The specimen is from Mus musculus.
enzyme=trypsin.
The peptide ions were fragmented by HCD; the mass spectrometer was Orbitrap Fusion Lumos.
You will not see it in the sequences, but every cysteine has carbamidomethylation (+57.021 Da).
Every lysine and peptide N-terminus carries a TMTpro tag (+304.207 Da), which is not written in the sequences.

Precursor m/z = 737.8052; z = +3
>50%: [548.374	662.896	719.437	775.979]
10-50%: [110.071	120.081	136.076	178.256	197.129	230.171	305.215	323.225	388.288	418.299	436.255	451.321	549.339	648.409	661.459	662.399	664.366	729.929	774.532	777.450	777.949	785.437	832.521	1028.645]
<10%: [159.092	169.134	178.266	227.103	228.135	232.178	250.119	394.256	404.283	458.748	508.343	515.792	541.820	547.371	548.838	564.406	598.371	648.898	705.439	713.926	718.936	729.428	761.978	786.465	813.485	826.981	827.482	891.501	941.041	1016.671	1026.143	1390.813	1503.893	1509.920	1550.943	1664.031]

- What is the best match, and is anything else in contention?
  LMDKVELLLPK (prob. 0.99)

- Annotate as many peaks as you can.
  cleaved tag at 305.22, b(1) at 418.30, y(1) at 451.32, y(2) at 548.37, b(4)^2 at 548.84, b(2) at 549.34, b(5)^2 at 598.37, y(3) at 661.46, b(6)^2 at 662.90, b(3) at 664.37, b(7)^2 at 719.44, b(8)^2 at 775.98, b(9)^2 at 832.52, y(6) at 1016.67, b(8) at 1550.94, b(9) at 1664.03

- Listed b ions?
  b1, b2, b3, b4, b5, b6, b7, b8 and b9.

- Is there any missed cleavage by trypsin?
  No cut occurred after K4, so the count is 1.